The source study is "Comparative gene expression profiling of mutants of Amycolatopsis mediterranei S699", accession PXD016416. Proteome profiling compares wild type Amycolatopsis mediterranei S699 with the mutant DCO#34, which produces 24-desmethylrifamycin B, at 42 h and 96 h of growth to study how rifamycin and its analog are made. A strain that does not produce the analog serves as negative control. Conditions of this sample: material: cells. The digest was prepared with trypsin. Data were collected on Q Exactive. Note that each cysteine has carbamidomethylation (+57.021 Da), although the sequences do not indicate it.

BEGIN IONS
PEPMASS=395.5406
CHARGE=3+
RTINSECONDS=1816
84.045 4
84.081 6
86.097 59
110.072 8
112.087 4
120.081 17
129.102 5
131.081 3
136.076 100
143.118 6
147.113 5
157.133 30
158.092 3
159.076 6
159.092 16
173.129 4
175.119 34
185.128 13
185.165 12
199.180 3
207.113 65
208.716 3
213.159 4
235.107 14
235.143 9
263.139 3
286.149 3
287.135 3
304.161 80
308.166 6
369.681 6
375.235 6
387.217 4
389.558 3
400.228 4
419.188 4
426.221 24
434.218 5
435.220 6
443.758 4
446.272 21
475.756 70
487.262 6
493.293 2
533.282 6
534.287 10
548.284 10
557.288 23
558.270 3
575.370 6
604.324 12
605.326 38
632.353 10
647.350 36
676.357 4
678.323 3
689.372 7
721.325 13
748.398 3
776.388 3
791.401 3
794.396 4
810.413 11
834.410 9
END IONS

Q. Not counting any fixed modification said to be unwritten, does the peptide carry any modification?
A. Negative.

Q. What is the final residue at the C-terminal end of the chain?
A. R, arginine.

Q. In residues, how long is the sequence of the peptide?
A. 9 residues in total.

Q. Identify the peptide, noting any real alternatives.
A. AYVLYRDER 99%

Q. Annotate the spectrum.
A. 175.119 is y1 | 304.161 is y2 | 419.188 is y3 | 369.681 is y5++ | 426.221 is y6++ | 475.756 is y7++ | 557.288 is y8++ | 235.107 is b2 | 158.092 is y1-NH3 | 286.149 is y2-H2O | 287.135 is y2-NH3 | 721.325 is y5-NH3 | 834.410 is y6-NH3 | 548.284 is y8-H2O++ | 207.113 is a2 | 185.165 is VL-CO internal | 213.159 is VL internal | 235.143 is YV-CO internal | 263.139 is YV internal | 84.045 is imm(E-H2O) | 86.097 is imm(L/I) | 112.087 is imm(R-NH3) | 136.076 is imm(Y)